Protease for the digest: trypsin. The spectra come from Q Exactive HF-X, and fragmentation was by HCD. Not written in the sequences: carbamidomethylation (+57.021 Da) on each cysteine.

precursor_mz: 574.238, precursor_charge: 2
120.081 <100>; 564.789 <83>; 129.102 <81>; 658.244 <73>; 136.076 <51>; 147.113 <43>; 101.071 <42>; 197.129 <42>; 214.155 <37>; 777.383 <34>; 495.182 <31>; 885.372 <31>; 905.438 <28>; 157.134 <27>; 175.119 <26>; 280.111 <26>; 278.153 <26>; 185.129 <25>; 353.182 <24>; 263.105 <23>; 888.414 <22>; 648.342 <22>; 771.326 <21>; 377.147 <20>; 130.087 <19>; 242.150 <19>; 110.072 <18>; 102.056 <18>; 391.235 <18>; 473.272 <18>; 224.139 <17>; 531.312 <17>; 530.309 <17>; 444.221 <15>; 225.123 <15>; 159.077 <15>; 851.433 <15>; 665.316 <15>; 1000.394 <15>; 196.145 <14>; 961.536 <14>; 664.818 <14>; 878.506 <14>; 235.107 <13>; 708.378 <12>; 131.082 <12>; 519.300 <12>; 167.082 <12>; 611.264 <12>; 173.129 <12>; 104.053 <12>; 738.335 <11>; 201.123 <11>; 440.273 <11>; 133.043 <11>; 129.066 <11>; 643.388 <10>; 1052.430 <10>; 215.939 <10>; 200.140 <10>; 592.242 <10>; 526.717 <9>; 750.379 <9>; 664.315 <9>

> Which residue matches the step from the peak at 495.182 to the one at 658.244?
Between the peaks lies a gap of 163.062, matching tyrosine (Y), for which the residue mass is 163.063.

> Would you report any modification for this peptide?
None to report.

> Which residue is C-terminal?
R (arginine).

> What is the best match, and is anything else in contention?
FDNLYCCR (prob. 0.99)

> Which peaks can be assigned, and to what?
175.119,y1 +R
495.182,y3 +CC
658.244,y4 +Y
771.326,y5 +L
885.372,y6 +N
1000.394,y7 +D
263.105,b2 +FD
377.147,b3 +N
235.107,a2
120.081,immonium F
133.043,immonium C(cam)
136.076,immonium Y

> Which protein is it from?
Putative adenosylhomocysteinase 3 (Ahcyl2, Q68FL4), residues 370 to 377; the same sequence is also encoded elsewhere (other genes: 1).